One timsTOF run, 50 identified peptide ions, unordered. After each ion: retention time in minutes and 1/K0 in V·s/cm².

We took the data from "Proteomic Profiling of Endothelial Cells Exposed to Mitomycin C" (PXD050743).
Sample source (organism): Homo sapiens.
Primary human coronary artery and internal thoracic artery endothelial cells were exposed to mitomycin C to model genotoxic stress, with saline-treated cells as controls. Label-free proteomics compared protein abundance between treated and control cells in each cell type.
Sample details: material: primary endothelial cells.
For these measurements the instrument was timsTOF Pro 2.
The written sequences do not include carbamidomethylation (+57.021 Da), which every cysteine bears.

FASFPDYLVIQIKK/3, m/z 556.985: 52.5 min, 1/K0 0.822
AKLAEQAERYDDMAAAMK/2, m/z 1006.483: 23.0 min, 1/K0 1.161
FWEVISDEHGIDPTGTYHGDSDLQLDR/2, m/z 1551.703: 45.4 min, 1/K0 1.380
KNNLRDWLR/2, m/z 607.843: 19.6 min, 1/K0 0.922
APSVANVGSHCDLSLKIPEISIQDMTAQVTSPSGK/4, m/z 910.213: 54.4 min, 1/K0 1.085
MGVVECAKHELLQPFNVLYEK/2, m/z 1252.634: 52.4 min, 1/K0 1.402
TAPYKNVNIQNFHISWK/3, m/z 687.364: 38.6 min, 1/K0 0.929
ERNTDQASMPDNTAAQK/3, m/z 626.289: 7.8 min, 1/K0 0.833
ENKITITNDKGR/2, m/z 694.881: 7.7 min, 1/K0 0.974
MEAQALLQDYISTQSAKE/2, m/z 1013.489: 48.0 min, 1/K0 1.178
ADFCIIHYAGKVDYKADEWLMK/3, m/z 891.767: 47.8 min, 1/K0 1.092
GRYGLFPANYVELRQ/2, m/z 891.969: 41.2 min, 1/K0 1.093
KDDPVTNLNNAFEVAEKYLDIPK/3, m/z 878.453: 60.6 min, 1/K0 1.079
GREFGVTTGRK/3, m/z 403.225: 7.7 min, 1/K0 0.734
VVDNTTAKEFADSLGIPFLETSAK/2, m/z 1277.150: 58.2 min, 1/K0 1.364
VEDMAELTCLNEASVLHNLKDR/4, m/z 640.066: 45.8 min, 1/K0 0.890
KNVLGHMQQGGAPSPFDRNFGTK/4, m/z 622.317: 23.8 min, 1/K0 0.936
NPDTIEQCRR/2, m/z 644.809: 7.0 min, 1/K0 0.929
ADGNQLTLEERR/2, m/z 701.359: 12.0 min, 1/K0 0.995
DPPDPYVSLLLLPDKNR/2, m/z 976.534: 54.4 min, 1/K0 1.166
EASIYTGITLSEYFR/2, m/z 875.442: 54.7 min, 1/K0 1.087
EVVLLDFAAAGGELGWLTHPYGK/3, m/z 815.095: 62.0 min, 1/K0 1.078
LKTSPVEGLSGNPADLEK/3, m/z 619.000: 26.5 min, 1/K0 0.891
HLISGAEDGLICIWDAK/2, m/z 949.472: 50.3 min, 1/K0 1.131
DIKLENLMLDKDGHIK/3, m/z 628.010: 35.5 min, 1/K0 0.893
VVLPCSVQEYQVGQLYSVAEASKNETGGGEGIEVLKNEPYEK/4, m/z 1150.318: 51.6 min, 1/K0 1.290
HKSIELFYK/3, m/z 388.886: 18.3 min, 1/K0 0.733
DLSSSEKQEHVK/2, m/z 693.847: 6.5 min, 1/K0 0.969
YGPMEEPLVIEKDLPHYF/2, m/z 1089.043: 57.0 min, 1/K0 1.207
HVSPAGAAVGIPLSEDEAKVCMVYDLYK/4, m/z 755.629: 50.7 min, 1/K0 1.035
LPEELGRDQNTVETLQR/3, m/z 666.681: 23.6 min, 1/K0 0.866
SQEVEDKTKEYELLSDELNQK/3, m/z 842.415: 30.4 min, 1/K0 0.981
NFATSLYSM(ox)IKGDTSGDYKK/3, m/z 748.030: 38.9 min, 1/K0 0.954
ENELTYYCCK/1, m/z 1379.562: 17.0 min, 1/K0 1.550
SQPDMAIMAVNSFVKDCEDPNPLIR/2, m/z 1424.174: 56.4 min, 1/K0 1.449
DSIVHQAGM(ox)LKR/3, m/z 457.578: 11.5 min, 1/K0 0.745
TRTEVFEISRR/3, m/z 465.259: 14.5 min, 1/K0 0.764
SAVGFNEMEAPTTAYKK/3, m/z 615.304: 24.8 min, 1/K0 0.883
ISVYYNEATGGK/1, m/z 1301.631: 18.2 min, 1/K0 1.548
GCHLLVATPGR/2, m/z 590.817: 17.0 min, 1/K0 0.904
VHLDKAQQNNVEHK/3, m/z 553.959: 6.2 min, 1/K0 0.835
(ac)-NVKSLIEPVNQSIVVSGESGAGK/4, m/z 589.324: 44.0 min, 1/K0 0.878
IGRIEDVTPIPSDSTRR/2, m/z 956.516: 22.5 min, 1/K0 1.151
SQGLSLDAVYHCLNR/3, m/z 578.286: 39.8 min, 1/K0 0.774
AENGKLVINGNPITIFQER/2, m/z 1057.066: 47.8 min, 1/K0 1.214
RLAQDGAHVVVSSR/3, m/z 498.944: 9.9 min, 1/K0 0.840
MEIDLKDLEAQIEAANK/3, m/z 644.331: 54.0 min, 1/K0 0.890
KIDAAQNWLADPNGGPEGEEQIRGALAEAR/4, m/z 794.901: 41.3 min, 1/K0 0.988
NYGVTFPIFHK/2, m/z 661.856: 41.7 min, 1/K0 0.958
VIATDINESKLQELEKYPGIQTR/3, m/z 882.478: 38.6 min, 1/K0 1.087